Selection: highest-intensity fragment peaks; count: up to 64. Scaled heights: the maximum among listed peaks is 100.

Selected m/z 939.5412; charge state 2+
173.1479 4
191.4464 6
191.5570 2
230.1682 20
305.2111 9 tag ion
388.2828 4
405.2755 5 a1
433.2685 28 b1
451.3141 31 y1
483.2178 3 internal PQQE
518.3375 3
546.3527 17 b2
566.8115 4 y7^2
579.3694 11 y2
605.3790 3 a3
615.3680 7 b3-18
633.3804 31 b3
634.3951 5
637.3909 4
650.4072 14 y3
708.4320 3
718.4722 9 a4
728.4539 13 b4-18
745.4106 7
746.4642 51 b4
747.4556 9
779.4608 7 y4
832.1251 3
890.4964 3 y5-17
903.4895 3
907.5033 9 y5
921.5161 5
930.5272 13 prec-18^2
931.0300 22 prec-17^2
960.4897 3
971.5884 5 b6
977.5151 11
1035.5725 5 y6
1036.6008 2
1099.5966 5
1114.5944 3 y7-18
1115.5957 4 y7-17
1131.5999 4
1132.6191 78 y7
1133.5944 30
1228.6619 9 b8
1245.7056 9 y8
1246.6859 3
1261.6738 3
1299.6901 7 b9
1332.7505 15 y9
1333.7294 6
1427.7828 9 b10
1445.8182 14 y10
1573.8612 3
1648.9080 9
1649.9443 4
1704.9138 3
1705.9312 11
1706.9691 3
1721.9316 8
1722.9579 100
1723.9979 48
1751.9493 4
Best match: [+304.2071]-QLSLPQQEAQK[+304.2071]
Reliability: secure
PTMs: a TMTpro tag on the N-terminus and a TMTpro tag on K11
Elemental formula: C70[13C]14H142N18[15N]4O25
Cleavages seen: 10 of 10
Precursor neutral mass: 1877.068 Da

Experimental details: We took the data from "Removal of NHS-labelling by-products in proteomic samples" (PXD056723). The study covers Homo sapiens and Bos taurus. Sample details: strain: Expi293; material: cell line tryptic peptides; treatment: Tris quench. The peptides result from digestion with trypsin. Measured on Orbitrap Ascend (HCD).